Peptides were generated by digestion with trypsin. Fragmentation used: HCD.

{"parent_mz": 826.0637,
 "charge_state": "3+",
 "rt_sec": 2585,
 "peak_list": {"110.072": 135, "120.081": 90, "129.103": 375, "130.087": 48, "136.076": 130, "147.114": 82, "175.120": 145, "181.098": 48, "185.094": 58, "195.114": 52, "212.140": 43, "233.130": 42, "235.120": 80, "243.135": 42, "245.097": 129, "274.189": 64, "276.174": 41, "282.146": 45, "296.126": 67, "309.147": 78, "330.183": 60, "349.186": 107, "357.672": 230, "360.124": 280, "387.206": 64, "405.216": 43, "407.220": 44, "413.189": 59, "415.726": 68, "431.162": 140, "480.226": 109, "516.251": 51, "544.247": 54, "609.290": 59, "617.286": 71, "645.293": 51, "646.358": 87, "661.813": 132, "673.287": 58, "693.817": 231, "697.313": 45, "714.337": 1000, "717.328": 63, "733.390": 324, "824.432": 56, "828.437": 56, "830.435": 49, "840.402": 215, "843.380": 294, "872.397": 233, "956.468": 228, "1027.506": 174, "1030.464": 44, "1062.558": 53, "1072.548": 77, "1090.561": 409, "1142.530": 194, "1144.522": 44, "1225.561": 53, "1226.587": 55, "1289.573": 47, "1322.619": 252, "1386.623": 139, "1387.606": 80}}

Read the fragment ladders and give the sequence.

Precursor: m/z 826.0637; charge: 3+; neutral mass: 2475.169 Da.

y series, C-terminal end first, starting from the mass of water plus a proton (19.018):
y1 175.120: +156.102 = R
y3 349.186: +174.066 = a gap consistent with A + C, or S + S
y4 480.226: +131.040 = M
y5 617.286: +137.060 = H
y6 714.337: +97.051 = P
y7 843.380: +129.043 = E
y8 956.468: +113.088 = L/I
y9 1027.506: +71.038 = A
y10 1142.530: +115.024 = D
y11 1289.573: +147.043 = M(+15.99)
y12 1386.623: +97.050 = P
The gap from the last y ion to the whole peptide (MH+) is 1089.55, which corresponds to a gap (residues unknown)

b ladder (N-terminus first), start = proton (1.007):
b2 276.174: +275.167 = a gap consistent with F + K
b3 405.216: +129.042 = E
b5 646.358: +241.142 = a gap consistent with L/I + Q
b6 733.390: +87.032 = S
b7 830.435: +97.045 = P
b9 1090.561: +260.126 = a gap consistent with L/I + M(+15.99), or P + Y

What the steps support is [gap 275.167]E[gap 241.142]SP[gap 260.126]PM[+15.9949]DALEPHM[gap 174.066]R; they leave the rest open. Read L as L or I.

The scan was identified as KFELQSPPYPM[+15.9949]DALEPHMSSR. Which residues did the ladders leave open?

275.167 Da is KF, whose residues add up to 275.163.
241.142 Da is LQ, whose residues add up to 241.143.
260.126 Da is PY, whose residues add up to 260.116.
174.066 Da is SS, whose residues add up to 174.064.
The whole peptide comes to 2475.156 Da, against 2475.169 measured.

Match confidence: fairly confident, 90%
Explained peaks: 714.337 -> y6 | 1090.561 -> b9 | 733.390 -> b6 | 843.380 -> y7 | 360.124 -> int PM[+15.9949]D | 1322.619 -> y12-CH4SO | 872.397 -> y15^2 | 693.817 -> y12^2 | 357.672 -> y6^2 | 956.468 -> y8 | 840.402 -> y15-CH4SO^2 | 1142.530 -> y10 | 1027.506 -> y9 | 175.120 -> y1 | 431.162 -> int PM[+15.9949]DA | 1386.623 -> y12 | 110.072 -> Imm-H | 661.813 -> y12-CH4SO^2 | 136.076 -> Imm-Y | 245.097 -> int PM[+15.9949] | 480.226 -> y4 | 349.186 -> y3 | 120.081 -> Imm-F | 646.358 -> b5 | 235.120 -> int PH | 309.147 -> y5^2 | 1072.548 -> b9-H2O | 617.286 -> y5 | 415.726 -> b7^2 | 387.206 -> b3-H2O | 413.189 -> y7-H2O^2 | 185.094 -> int SP | 673.287 -> int PM[+15.9949]DALE | 544.247 -> int PM[+15.9949]DAL | 195.114 -> int PP | 645.293 -> y11^2 | 830.435 -> b7 | 1289.573 -> y11 | 697.313 -> y6-NH3 | 282.146 -> int SPP | 405.216 -> b3 | 243.135 -> int EL | 276.174 -> b2